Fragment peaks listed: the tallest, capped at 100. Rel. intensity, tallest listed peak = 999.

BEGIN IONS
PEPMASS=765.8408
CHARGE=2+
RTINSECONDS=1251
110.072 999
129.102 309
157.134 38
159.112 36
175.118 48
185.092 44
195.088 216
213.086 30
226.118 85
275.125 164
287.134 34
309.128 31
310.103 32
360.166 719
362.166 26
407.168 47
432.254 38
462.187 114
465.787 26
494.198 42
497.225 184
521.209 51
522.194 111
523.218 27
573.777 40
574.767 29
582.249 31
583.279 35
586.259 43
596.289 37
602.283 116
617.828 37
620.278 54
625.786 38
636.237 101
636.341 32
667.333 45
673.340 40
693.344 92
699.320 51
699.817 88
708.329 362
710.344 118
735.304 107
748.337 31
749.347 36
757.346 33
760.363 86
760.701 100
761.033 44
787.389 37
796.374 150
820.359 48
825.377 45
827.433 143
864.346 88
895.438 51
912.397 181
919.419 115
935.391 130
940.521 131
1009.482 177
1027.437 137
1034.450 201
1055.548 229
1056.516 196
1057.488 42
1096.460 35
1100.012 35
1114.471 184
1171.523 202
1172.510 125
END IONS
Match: DPDGHNVEAVHHGF, almost certain, 99%
Modifications: none; Molecular formula: C66H91N21O22; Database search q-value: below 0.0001; Organism: Frankia alni; Measured neutral mass: 1529.667 Da
Peak annotations: 360.166 [y3]; 497.225 [y4]; 596.289 [y5]; 667.333 [y6]; 796.374 [y7]; 895.438 [y8]; 1009.482 [y9]; 573.777 [y10++]; 602.283 [y11++]; 708.329 [y13++]; 213.086 [b2]; 522.194 [b5]; 636.237 [b6]; 735.304 [b7]; 864.346 [b8]; 935.391 [b9]; 1034.450 [b10]; 1171.523 [b11]; 586.259 [b11++]; 699.320 [y13-H2O++]; 699.817 [y13-NH3++]; 310.103 [b3-H2O]; 185.092 [a2]; 494.198 [a5]; 195.088 [internal-GH]; 275.125 [internal-HH]; 309.128 [internal-GHN]; 407.168 [internal-PDGH]; 521.209 [internal-PDGHN]; 620.278 [internal-PDGHNV]; 110.072 [Imm-H]

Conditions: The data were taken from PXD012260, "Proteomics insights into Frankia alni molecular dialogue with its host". Species of origin: Frankia alni ACN14a. Sample conditions: strain: ACN14a. The protein sample was treated with trypsin for digestion. Spectrometer: Q Exactive.